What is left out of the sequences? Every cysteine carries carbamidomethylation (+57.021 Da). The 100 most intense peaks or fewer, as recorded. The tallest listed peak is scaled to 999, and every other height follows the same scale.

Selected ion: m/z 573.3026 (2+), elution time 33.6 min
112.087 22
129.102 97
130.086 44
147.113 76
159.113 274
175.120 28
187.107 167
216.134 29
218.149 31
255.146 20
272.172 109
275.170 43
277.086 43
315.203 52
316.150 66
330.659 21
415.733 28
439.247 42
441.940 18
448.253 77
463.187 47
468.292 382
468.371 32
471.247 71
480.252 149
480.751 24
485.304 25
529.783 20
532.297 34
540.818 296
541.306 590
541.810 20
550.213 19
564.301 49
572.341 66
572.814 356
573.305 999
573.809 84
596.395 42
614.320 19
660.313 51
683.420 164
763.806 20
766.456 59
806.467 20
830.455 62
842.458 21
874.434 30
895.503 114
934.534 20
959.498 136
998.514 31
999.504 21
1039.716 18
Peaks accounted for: 112.087 = imm. R-NH3, 159.113 = a2, 175.120 = y1, 187.107 = b2, 216.134 = int(SK), 255.146 = y2-NH3, 272.172 = y2, 277.086 = int(EM(ox)), 316.150 = b3, 330.659 = b6-H2O++, 415.733 = y7++, 448.253 = y8-CH4SO++, 463.187 = b4, 468.292 = y4, 471.247 = y8-H2O++, 480.252 = y8++, 480.751 = y8++ isotope, 529.783 = y9++, 541.306 = parent-CH4SO++, 541.810 = parent-CH4SO++ isotope, 550.213 = b5, 564.301 = parent-H2O++, 573.305 = parent++, 573.809 = parent++ isotope, 683.420 = y6, 766.456 = y7-CH4SO, 830.455 = y7, 874.434 = b8, 895.503 = y8-CH4SO, 959.498 = y8
Candidate: SVEM(ox)SKPVPR
Certainty: very high, 99%
PTMs: oxidation on M4
Elemental formula: C48H84N14O16S
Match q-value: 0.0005
Protein: Histidinol-phosphate aminotransferase (hisC, A0ABF7QRX3)
Location: 2-11
Precursor neutral mass: 1144.591 Da
Order not fixed by the main ion series: P7-V8

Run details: Enzyme: trypsin. The peptide ions were fragmented by HCD; the mass spectrometer was Orbitrap Exploris 480.